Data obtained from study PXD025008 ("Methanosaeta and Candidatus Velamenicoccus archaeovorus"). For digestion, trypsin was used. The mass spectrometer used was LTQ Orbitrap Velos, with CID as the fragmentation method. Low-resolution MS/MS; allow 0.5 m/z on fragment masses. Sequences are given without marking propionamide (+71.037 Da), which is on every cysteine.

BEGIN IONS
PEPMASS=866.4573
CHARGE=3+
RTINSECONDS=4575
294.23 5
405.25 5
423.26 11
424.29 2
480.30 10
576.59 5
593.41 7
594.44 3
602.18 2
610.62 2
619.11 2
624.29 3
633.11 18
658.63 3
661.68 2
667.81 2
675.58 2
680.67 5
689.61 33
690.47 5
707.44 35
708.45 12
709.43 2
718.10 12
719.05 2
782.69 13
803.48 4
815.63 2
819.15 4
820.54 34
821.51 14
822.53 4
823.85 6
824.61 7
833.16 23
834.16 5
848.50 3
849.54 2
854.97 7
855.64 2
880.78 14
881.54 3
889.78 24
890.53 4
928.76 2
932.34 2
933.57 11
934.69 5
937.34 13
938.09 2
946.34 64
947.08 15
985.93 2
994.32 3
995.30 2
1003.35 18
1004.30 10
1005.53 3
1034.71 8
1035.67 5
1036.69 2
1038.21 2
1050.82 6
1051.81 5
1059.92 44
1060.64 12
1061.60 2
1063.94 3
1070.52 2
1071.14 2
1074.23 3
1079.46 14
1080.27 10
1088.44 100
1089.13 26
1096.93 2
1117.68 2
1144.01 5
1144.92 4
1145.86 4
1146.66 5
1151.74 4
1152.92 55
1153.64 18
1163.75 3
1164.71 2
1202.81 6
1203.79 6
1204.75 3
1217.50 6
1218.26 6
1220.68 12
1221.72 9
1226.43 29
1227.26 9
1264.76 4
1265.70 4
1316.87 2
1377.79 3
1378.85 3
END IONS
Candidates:
* DSSYRPQGIFLLGETLLNLGEFK [99%]
Molecular formula: C119H185N29O36
Theoretical neutral mass: 2596.3537 Da
Mass error: -1.4 ppm
Share of listed intensity explained: 70%
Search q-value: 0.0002
Measured neutral mass: 2596.350 Da
Order not fixed by the main ion series: D1-F10
Fragment matches: {"b20++": 1088.44, "b17++": 946.34, "b21++": 1152.92, "b19++": 1059.92, "y6": 707.44, "y7": 820.54, "b12++": 689.61, "b22++": 1226.43, "b16++": 889.78, "b15++": 833.16, "b18++": 1003.35, "b11++": 633.11, "b20-H2O++ or b20-NH3++": 1079.46, "b16-H2O++": 880.78, "y7 M+1": 821.51, "b14++": 782.69, "y6 M+1": 708.45, "y11": 1220.68, "b13++": 718.10, "y3": 423.26, "y8": 933.57, "y4": 480.30, "y11 M+1": 1221.72, "y9": 1034.71, "y5": 593.41, "y3-H2O": 405.25, "y9 M+1": 1035.67, "y8 M+1": 934.69, "y2": 294.23, "y7-NH3": 803.48, "b11": 1264.76, "b11 M+1": 1265.70, "b10": 1151.74, "y10": 1163.75, "y5 M+1": 594.44, "b12": 1377.79, "b12 M+1": 1378.85, "y10 M+1": 1164.71, "y3 M+1": 424.29}